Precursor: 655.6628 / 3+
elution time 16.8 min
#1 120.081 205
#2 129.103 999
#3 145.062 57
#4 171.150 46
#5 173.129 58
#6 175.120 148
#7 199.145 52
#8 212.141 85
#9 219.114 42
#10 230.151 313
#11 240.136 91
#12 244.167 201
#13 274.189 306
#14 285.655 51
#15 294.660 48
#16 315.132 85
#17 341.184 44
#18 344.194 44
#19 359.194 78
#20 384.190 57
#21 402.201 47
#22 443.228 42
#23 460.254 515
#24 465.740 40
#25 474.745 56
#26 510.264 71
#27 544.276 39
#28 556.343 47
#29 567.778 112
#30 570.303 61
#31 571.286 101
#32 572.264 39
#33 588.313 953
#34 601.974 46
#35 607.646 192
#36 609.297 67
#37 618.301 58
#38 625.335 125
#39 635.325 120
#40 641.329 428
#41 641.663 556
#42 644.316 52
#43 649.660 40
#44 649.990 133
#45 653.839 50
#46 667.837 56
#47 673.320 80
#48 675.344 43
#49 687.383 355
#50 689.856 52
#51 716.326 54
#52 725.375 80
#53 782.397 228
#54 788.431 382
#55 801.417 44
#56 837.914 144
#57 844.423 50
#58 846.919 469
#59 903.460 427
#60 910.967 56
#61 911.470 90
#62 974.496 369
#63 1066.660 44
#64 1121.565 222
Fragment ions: {"175.120": "y1", "274.189": "y2", "460.254": "y4", "588.313": "y5", "294.660": "y5^2+", "687.383": "y6", "344.194": "y6^2+", "788.431": "y7", "903.460": "y8", "974.496": "y9", "1121.565": "y10", "625.335": "y11^2+", "689.856": "y12^2+", "725.375": "y13^2+", "782.397": "y14^2+", "846.919": "y15^2+", "910.967": "y16^2+", "607.646": "y16^3+", "145.062": "b1", "402.201": "b3", "716.326": "b6", "844.423": "b7", "443.228": "y4-NH3", "570.303": "y5-H2O", "571.286": "y5-NH3", "285.655": "y5-H2O^2+", "837.914": "y15-H2O^2+", "384.190": "b3-H2O", "649.660": "precursor-H2O^3+", "649.990": "precursor-NH3^3+", "219.114": "internal FA", "315.132": "internal ENA", "120.081": "immonium F", "911.470": "y16^2+ 13C"}
Peptide: (+43.01)-TKENAEKFADTVQGEVR (prob. 99%)
Chemical formula: C82H133N25O31
Calculated mass: 1963.9599 Da
Precursor mass error: +3.4 ppm
Share of listed intensity explained: 61%
From protein: Ketimine reductase mu-crystallin (CRYM, Q14894)
Protein positions: 170-186
Taxon: Homo sapiens
Order taken from the database: G14-E15

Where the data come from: Derived from Homo sapiens. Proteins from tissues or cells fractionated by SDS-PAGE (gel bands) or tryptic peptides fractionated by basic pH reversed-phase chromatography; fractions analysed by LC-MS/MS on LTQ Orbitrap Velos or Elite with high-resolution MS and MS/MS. Proteins were digested with trypsin. The experiment used HCD for fragmentation.